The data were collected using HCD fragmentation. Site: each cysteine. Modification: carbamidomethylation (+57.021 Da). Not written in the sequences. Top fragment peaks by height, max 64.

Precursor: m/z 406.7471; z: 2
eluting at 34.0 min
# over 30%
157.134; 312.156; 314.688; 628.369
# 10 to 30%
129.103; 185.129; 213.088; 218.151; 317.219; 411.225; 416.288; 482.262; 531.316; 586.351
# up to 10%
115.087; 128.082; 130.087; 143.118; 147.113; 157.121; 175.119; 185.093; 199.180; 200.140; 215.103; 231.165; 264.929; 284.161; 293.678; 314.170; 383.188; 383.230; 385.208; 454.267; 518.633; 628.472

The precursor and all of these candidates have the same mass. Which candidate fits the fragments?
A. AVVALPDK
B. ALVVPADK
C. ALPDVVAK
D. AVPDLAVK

ALPDVVAK, labeled C. b and y ions with a match: 1 for A, 4 for B, 8 for C and 3 for D.

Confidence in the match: 99%
Assigned peaks: 129.103 = y1-H2O, 130.087 = y1-NH3, 147.113 = y1, 157.134 = a2, 185.093 = internal PD-CO, 185.129 = b2, 200.140 = y2-H2O, 213.088 = internal PD, 215.103 = internal DV, 218.151 = y2, 312.156 = internal PDV, 314.170 = internal DVV, 314.688 = y6^2, 317.219 = y3, 385.208 = internal DVVA, 411.225 = internal PDVV, 416.288 = y4, 482.262 = internal PDVVA, 531.316 = y5, 628.369 = y6